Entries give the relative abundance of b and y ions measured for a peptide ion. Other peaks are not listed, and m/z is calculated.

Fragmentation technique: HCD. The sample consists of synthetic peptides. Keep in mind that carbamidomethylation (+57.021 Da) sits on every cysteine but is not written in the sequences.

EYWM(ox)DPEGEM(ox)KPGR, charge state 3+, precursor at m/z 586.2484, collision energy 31
165.100 [39] = y_3 2+
175.119 [135] = y_1
232.140 [74] = y_2
293.113 [82] = b_2
302.665 [61] = y_5 2+
329.193 [402] = y_3
395.697 [67] = y_7 2+
457.288 [87] = y_4
460.219 [37] = y_8 2+
479.193 [17] = b_3
508.745 [999] = y_9 2+
566.259 [234] = y_10 2+
604.324 [50] = y_5
639.776 [311] = y_11 2+
732.816 [127] = y_12 2+
741.255 [7] = b_5
790.388 [170] = y_7
919.430 [27] = y_8
1016.483 [135] = y_9
1131.510 [52] = y_10
1153.414 [7] = b_9

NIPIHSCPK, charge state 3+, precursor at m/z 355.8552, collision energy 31
122.586 [2] = y_2 2+
147.113 [91] = y_1
228.134 [71] = b_2
244.166 [120] = y_2
314.647 [612] = y_5 2+
325.187 [6] = b_3
371.189 [390] = y_6 2+
404.196 [78] = y_3
419.716 [999] = y_7 2+
460.226 [8] = b_8 2+
476.258 [33] = y_8 2+
491.228 [261] = y_4
628.287 [620] = y_5
741.371 [142] = y_6
838.424 [3] = y_7

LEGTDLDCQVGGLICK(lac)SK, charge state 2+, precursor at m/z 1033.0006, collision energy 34
147.113 [537] = y_1
234.145 [412] = y_2
243.134 [721] = b_2
434.261 [999] = y_3

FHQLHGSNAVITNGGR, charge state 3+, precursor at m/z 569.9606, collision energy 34
175.119 [345] = y_1
285.135 [370] = b_2
289.162 [77] = y_3
360.682 [61] = b_6 2+
403.205 [221] = y_4
404.198 [89] = b_7 2+
413.193 [135] = b_3
461.220 [535] = b_8 2+
496.738 [472] = b_9 2+
504.252 [820] = y_5
526.277 [83] = b_4
546.273 [184] = b_10 2+
591.802 [61] = y_12 2+
617.337 [999] = y_6
663.336 [89] = b_5
716.405 [271] = y_7
787.442 [116] = y_8
901.485 [92] = y_9
921.433 [67] = b_8
992.470 [177] = b_9
1045.538 [103] = y_11
1091.538 [158] = b_10

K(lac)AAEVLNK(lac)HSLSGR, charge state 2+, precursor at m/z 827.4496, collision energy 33
175.119 [121] = y_1
232.140 [89] = y_2
272.160 [421] = b_2
319.172 [210] = y_3
343.198 [602] = b_3
428.735 [15] = y_7 2+
432.257 [132] = y_4
472.240 [338] = b_4
485.757 [47] = y_8 2+
519.289 [413] = y_5
542.299 [73] = y_9 2+
571.309 [145] = b_5
591.833 [95] = y_10 2+
656.347 [572] = y_6
656.354 [572] = y_11 2+
684.393 [30] = b_6
691.873 [174] = y_12 2+
727.392 [133] = y_13 2+
798.436 [25] = b_7
856.464 [267] = y_7
970.506 [721] = y_8
998.552 [57] = b_8
1083.591 [999] = y_9
1135.611 [67] = b_9
1182.659 [534] = y_10
1222.643 [38] = b_10
1311.702 [347] = y_11
1382.739 [616] = y_12
1422.759 [16] = b_12
1453.776 [183] = y_13

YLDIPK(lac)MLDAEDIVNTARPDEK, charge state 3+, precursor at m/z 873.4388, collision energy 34
147.113 [23] = y_1
276.155 [90] = y_2
277.155 [340] = b_2
391.182 [5] = y_3
392.182 [999] = b_3
408.714 [6] = y_7 2+
465.736 [9] = y_8 2+
488.235 [102] = y_4
505.266 [19] = b_4
515.270 [18] = y_9 2+
571.812 [9] = y_10 2+
629.325 [13] = y_11 2+
644.336 [48] = y_5
693.847 [9] = y_12 2+
715.373 [58] = y_6
729.365 [30] = y_13 2+
786.879 [17] = y_14 2+
802.435 [4] = b_6
816.421 [75] = y_7
843.421 [25] = y_15 2+
908.941 [54] = y_16 2+
930.464 [233] = y_8
933.475 [8] = b_7
952.471 [5] = b_16 2+
1008.999 [59] = y_17 2+
1029.532 [195] = y_9
1057.525 [473] = y_18 2+
1114.067 [15] = y_19 2+
1114.567 [46] = b_19 2+
1142.616 [137] = y_10
1171.581 [9] = y_20 2+
1172.080 [22] = b_20 2+
1257.643 [126] = y_11
1386.686 [102] = y_12
1457.723 [178] = y_13
1476.693 [5] = b_12
1572.750 [164] = y_14
1685.834 [111] = y_15
1816.875 [114] = y_16

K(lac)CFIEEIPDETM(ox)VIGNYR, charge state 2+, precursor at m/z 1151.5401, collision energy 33
175.119 [135] = y_1
338.182 [42] = y_2
509.247 [229] = y_4
622.331 [113] = y_5
721.399 [79] = y_6
969.482 [56] = y_8
1098.525 [92] = y_9
1213.552 [57] = y_10
1310.604 [999] = y_11
1423.689 [103] = y_12
1552.731 [92] = y_13
1681.774 [98] = y_14
1794.858 [63] = y_15

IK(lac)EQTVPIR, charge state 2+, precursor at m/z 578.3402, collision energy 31
175.119 [293] = y_1
288.203 [51] = y_2
314.207 [478] = b_2
385.256 [448] = y_3
443.250 [120] = b_3
484.324 [70] = y_4
521.798 [50] = y_8 2+
571.309 [19] = b_4
585.372 [227] = y_5
713.430 [253] = y_6
771.425 [12] = b_6
842.473 [999] = y_7
1042.589 [158] = y_8

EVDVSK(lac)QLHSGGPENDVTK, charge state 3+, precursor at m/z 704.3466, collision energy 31
147.113 [389] = y_1
229.118 [999] = b_2
248.160 [294] = y_2
344.145 [146] = b_3
347.229 [190] = y_3
401.701 [52] = y_7 2+
462.256 [83] = y_4
486.256 [32] = b_8 2+
502.238 [84] = y_10 2+
570.768 [172] = y_11 2+
576.299 [134] = y_5
627.310 [23] = y_12 2+
691.339 [139] = y_13 2+
703.849 [315] = b_13 2+
768.370 [26] = b_14 2+
791.397 [235] = y_14 2+
802.394 [19] = y_7
834.913 [756] = y_15 2+
859.416 [43] = y_8
884.447 [70] = y_16 2+
916.437 [84] = y_9
941.961 [286] = y_17 2+
982.963 [19] = b_18 2+
991.495 [17] = y_18 2+
1003.469 [368] = y_10
1140.528 [231] = y_11
1253.612 [112] = y_12
1668.819 [10] = y_15

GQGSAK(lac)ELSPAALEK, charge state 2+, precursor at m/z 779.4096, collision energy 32
147.113 [330] = y_1
186.087 [525] = b_2
243.109 [167] = b_3
276.155 [221] = y_2
330.141 [47] = b_4
389.239 [266] = y_3
401.178 [126] = b_5
460.277 [291] = y_4
479.266 [13] = y_9 2+
514.256 [22] = b_10 2+
531.314 [35] = y_5
549.775 [26] = b_11 2+
579.324 [142] = y_10 2+
585.293 [49] = b_12 2+
614.843 [13] = y_11 2+
628.366 [909] = y_6
706.357 [10] = b_14 2+
715.398 [851] = y_7
730.337 [42] = b_7
828.483 [599] = y_8
843.421 [27] = b_8
930.453 [56] = b_9
957.525 [999] = y_9
1027.505 [11] = b_10
1098.543 [16] = b_11
1157.641 [419] = y_10
1169.580 [33] = b_12
1228.678 [177] = y_11
1315.710 [100] = y_12
1372.732 [200] = y_13